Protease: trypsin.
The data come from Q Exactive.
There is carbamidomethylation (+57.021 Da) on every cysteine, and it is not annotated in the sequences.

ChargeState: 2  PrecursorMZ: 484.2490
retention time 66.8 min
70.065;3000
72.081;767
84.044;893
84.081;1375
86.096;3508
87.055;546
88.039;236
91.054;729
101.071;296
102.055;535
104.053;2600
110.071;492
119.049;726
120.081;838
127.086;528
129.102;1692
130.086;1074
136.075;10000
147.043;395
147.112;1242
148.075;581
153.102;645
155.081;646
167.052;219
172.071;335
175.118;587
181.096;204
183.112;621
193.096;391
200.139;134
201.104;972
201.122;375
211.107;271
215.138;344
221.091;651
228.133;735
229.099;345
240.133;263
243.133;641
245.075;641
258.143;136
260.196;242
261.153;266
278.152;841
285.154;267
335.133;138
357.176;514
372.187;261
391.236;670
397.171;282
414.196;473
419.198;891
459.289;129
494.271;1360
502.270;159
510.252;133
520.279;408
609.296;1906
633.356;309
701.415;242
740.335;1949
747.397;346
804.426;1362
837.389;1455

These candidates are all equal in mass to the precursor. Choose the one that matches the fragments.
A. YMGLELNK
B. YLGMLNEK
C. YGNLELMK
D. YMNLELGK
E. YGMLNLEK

YGNLELMK, candidate C. Series b and y, matched ions: 3 for A, 2 for B, 9 for C, 2 for D and 4 for E.

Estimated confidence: 99%
Annotated peaks: 136.075 imm Y | 86.096 imm L/I | 104.053 imm M | 129.102 y1-H2O+ | 84.081 imm K-NH3 | 804.426 y7+ | 147.112 y1+ | 130.086 y1-NH3+ | 84.044 imm E-H2O | 278.152 y2+ | 228.133 int NL | 391.236 y3+ | 221.091 b2+ | 243.133 int LE | 87.055 imm N | 102.055 imm E | 357.176 int NLE | 414.196 int GNLE | 520.279 y4+ | 193.096 a2+ | 747.397 y6+ | 215.138 int LE-CO | 172.071 int GN | 633.356 y5+ | 285.154 int GNL | 502.270 y4-H2O+ | 335.133 b3+ | 200.139 int NL-CO
Looks chimeric with: MPMDATFR (2+), giving 175.118 y1+ | 229.099 b2+ | 494.271 y4+ | 609.296 y5+ | 740.335 y6+ | 837.389 y7+